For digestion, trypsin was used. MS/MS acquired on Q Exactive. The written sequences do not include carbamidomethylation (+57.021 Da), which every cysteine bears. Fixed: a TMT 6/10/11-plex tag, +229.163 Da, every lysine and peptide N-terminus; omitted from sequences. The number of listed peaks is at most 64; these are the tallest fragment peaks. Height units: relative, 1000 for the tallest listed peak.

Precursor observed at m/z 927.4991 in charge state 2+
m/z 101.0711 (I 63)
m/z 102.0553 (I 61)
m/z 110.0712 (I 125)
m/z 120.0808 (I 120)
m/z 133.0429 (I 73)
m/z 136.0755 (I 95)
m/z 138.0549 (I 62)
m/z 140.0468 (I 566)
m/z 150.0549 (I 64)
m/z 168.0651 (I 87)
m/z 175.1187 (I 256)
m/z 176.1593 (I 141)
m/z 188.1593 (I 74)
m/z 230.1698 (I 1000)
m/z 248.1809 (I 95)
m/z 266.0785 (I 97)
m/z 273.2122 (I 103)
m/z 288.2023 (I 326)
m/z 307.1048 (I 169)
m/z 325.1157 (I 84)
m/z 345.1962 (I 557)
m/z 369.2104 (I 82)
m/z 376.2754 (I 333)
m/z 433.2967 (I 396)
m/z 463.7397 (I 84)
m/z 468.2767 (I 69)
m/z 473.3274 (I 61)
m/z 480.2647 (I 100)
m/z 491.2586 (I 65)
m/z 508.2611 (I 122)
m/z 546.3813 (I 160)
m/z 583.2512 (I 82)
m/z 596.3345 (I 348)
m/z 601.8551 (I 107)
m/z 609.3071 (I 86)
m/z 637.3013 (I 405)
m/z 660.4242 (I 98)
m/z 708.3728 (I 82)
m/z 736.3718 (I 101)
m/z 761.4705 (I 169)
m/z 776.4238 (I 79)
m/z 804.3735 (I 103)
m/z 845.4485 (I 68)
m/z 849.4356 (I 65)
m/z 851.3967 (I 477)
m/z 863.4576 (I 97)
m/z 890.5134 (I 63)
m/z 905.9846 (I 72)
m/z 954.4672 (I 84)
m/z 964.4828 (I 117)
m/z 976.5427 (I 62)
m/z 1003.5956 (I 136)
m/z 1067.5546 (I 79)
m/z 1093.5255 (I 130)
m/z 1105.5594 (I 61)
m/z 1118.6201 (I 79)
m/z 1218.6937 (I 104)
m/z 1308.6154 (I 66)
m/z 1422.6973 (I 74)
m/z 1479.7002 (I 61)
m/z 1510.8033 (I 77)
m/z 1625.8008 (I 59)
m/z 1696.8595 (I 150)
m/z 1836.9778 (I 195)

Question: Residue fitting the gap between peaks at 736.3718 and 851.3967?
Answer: Gap of 115.0249 observed, consistent with residue mass 115.0269 for aspartate (D).

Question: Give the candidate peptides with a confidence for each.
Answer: DYEVDLETNLGK (firm, 99%)

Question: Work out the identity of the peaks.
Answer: 102.0553 is immonium E | 136.0755 is immonium Y | 230.1698 is whole tag | 345.1962 is b1 | 376.2754 is y1 | 433.2967 is y2 | 480.2647 is a2 | 508.2611 is b2 | 546.3813 is y3 | 609.3071 is a3 | 637.3013 is b3 | 660.4242 is y4 | 708.3728 is a4 | 736.3718 is b4 | 761.4705 is y5 | 851.3967 is b5 | 890.5134 is y6 | 964.4828 is b6 | 1003.5956 is y7 | 1093.5255 is b7 | 1118.6201 is y8 | 1308.6154 is b9

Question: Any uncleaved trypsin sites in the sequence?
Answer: No site was missed.

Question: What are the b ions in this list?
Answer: b1, b2, b3, b4, b5, b6, b7 and b9.

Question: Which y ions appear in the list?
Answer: y1, y2, y3, y4, y5, y6, y7 and y8.

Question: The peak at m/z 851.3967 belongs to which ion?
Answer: m/z 851.3967 is b5: the first 5 residues (DYEVD), charge 1+.